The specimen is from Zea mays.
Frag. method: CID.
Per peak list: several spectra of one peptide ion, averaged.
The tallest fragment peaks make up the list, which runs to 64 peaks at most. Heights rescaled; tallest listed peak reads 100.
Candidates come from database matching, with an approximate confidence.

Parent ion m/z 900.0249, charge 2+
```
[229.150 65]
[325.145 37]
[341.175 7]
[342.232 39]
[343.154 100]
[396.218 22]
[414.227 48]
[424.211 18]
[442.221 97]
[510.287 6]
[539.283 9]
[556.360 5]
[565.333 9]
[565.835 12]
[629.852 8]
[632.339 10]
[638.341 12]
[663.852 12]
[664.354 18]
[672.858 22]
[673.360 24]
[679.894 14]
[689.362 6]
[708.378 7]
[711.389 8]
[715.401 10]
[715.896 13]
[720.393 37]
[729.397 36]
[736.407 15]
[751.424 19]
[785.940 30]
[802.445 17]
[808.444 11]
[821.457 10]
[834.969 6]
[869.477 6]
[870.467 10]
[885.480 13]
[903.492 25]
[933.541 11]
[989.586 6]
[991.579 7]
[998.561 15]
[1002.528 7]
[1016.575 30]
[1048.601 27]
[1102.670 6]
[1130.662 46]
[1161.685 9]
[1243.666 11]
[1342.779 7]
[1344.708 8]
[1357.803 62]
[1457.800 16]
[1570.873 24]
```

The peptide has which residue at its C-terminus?
Leucine or isoleucine, i.e. L/I.

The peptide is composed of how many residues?
The peptide is 18 residues long.

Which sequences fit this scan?
EVNVPVIGGHAGITILPL, 99%

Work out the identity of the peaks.
y2+ 229.150
b3-H2O+ 325.145
y3+ 342.232
b3+ 343.154
a4+ 414.227
b4-H2O+ 424.211
b4+ 442.221
b5+ 539.283
y5+ 556.360
b6+ 638.341
b14-H2O++ 663.852
b14-NH3++ 664.354
b14++ 672.858
b14++ 13C 673.360
b15-H2O++ 720.393
b15++ 729.397
b7+ 751.424
b16++ 785.940
b8+ 808.444
y10+ 991.579
b10+ 1002.528
y11+ 1048.601
y12+ 1161.685
b13+ 1243.666
b14+ 1344.708
y14+ 1357.803
b15+ 1457.800
b16+ 1570.873

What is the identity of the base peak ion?
What appears at m/z 343.154 is b3+, namely the first 3 residues (EVN), charge 1+.

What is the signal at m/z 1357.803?
It is y14+ at m/z 1357.803: the last 14 residues (PVIGGHAGITILPL), charge 1+.